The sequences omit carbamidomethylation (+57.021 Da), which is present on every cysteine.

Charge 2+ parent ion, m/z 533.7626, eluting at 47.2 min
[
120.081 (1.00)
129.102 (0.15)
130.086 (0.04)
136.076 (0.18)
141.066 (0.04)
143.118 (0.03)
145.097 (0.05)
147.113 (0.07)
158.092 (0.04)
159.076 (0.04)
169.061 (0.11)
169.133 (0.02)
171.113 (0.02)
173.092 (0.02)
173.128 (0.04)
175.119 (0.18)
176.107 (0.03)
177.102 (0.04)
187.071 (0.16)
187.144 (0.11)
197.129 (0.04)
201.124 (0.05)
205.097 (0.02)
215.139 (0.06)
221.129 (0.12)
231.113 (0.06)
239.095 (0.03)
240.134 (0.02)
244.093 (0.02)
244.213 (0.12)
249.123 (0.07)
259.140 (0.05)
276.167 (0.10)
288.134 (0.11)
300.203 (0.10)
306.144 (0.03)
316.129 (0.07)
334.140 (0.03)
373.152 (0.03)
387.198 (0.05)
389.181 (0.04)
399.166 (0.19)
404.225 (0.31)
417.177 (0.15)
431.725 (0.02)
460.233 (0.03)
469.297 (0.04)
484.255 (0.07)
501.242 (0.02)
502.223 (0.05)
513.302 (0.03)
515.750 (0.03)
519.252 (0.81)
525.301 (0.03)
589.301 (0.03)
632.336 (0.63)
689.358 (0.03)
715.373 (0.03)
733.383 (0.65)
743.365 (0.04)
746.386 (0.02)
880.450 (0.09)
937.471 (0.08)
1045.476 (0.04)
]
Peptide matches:
- EGFTLDQTR (confidence 0.99)
Modified residues: none; Molecular formula: C45H71N13O17; Calculated mass: 1065.5091 Da; Precursor error: +1.5 ppm; Bond coverage: 8 of 8; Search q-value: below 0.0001; Stretches of unproven order: none
What each peak is: 120.081 imm F; 158.092 y1-NH3; 159.076 a2; 169.061 b2-H2O; 175.119 y1; 177.102 internal GF-CO; 187.071 b2; 187.144 internal TL-CO; 197.129 internal TL-H2O; 205.097 internal GF; 215.139 internal TL; 221.129 internal FT-CO; 231.113 internal FT-H2O; 244.093 internal DQ; 249.123 internal FT; 259.140 y2-NH3; 276.167 y2; 306.144 a3; 316.129 b3-H2O; 334.140 b3; 387.198 y3-NH3; 404.225 y3; 417.177 b4-H2O; 431.725 y7-H2O++; 460.233 y8-H2O++; 501.242 y4-H2O; 502.223 y4-NH3; 519.252 y4; 632.336 y5; 715.373 y6-H2O; 733.383 y6; 880.450 y7; 937.471 y8

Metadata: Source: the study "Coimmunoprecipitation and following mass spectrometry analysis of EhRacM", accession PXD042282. The analysed material came from Entamoeba histolytica HM-1:IMSS. Sample conditions: strain: HM-1:IMSS; material: trophozoites; genotype: HA-EhRacM overexpression; treatment: DSP crosslinking; medium: BIS medium; extract: anti-HA co-immunoprecipitation eluate. Digestion enzyme: trypsin. Recorded on Orbitrap Fusion Lumos.